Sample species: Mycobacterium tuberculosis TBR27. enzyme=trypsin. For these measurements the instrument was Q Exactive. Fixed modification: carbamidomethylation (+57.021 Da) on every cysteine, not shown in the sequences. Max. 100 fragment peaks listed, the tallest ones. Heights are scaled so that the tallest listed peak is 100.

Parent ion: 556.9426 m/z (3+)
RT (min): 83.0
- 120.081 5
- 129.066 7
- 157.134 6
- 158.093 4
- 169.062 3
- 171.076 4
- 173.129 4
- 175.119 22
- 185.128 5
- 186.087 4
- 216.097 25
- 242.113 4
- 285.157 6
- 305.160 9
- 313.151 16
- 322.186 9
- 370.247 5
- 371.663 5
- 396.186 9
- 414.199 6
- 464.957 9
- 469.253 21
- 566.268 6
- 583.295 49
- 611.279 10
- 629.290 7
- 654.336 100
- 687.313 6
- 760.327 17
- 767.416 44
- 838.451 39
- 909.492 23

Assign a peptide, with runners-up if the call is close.
TNPSGATMAALANFFR, very high, 99%

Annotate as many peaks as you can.
120.081 Imm-F
129.066 GA internal
157.134 AL-CO internal
158.093 y1-NH3
175.119 y1
185.128 AL internal
186.087 AN internal
216.097 b2
242.113 PSG internal
285.157 a3
305.160 y2-NH3
313.151 b3
322.186 y2
414.199 PSGAT internal
469.253 y3
566.268 y4-NH3
583.295 y4
611.279 b7-H2O
629.290 b7
654.336 y5
760.327 b8
767.416 y6
838.451 y7
909.492 y8

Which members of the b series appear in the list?
b2, b3, b7 and b8.

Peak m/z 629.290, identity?
Ion b7 is the peak at m/z 629.290: the first 7 residues (TNPSGAT), charge 1+.